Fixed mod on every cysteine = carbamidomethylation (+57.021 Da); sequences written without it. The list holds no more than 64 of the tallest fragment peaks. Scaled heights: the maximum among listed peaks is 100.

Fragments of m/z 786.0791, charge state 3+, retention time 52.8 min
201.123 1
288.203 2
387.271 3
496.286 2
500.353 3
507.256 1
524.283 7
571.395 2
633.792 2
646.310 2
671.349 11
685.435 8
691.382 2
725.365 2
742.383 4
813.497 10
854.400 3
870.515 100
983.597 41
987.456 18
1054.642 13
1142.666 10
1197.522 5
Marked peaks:
288.20	y2
387.27	y3
500.35	y4
571.40	y5
685.44	y6
813.50	y7
870.52	y8
983.60	y9
1054.64	y10
524.28	b5
671.35	b6
742.38	b7
507.26	b5-NH3
725.37	b7-NH3
854.40	b8-NH3
496.29	a5
Hits:
- APQNLFAEDQTSALGQNALVIR [very strong]
PTMs: none
Monoisotopic mass: 2355.2183 Da
Error: -1.2 ppm
Matched intensity: 84%
Bond coverage: 12 of 21
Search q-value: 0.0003
Source protein: Glucose-6-phosphate 1-dehydrogenase (zwfA2, A0AAI8ZHZ1)
Observed mass: 2355.215 Da
Residues whose order the peaks leave open: A1-L5, E8-S12, I21-R22

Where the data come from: Taxonomy: Clavibacter nebraskensis NCPPB 2581. Experimental condition: material: bacterial secretome; strain: DOAB232 (weakly aggressive); medium: tomato xylem sap (non-host). The digesting enzyme was trypsin. What were the spectra measured on? Q Exactive.